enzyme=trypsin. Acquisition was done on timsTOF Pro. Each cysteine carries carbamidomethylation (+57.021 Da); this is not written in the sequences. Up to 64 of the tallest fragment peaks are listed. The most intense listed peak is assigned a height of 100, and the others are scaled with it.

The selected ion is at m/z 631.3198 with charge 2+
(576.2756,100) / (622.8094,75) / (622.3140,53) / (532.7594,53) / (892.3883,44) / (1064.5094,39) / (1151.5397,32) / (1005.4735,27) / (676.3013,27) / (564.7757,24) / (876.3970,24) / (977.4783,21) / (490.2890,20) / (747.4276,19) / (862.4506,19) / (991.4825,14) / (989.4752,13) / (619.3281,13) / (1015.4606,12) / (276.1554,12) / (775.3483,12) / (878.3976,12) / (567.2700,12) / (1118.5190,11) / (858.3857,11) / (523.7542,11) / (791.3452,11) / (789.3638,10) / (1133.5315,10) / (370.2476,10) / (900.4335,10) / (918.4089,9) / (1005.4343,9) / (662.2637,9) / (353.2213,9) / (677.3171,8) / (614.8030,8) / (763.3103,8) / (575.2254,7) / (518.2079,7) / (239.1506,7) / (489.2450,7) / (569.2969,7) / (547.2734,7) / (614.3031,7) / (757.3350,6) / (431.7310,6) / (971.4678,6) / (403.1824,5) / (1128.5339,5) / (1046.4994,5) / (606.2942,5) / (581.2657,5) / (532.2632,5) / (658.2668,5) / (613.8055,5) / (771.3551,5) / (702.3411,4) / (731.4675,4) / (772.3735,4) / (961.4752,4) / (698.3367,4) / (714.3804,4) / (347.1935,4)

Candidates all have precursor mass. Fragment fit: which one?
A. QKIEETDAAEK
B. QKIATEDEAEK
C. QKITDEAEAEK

Answer: C
Matched b and y ions: 5 for A, 5 for B and 7 for C.

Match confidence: 99%
Fragment matches:
| m/z | ion |
|---|---|
| 622.8094 | precursor-NH3 2+ |
| 622.3140 | precursor-H2O 2+ |
| 892.3883 | y8 |
| 1005.4735 | y9 |
| 276.1554 | y2 |
| 791.3452 | y7 |
| 370.2476 | b3 |
| 353.2213 | b3-NH3 |
| 239.1506 | b2-H2O |
| 569.2969 | b5-NH3 |
| 547.2734 | y5 |
| 698.3367 | b6-NH3 |
| 347.1935 | y3 |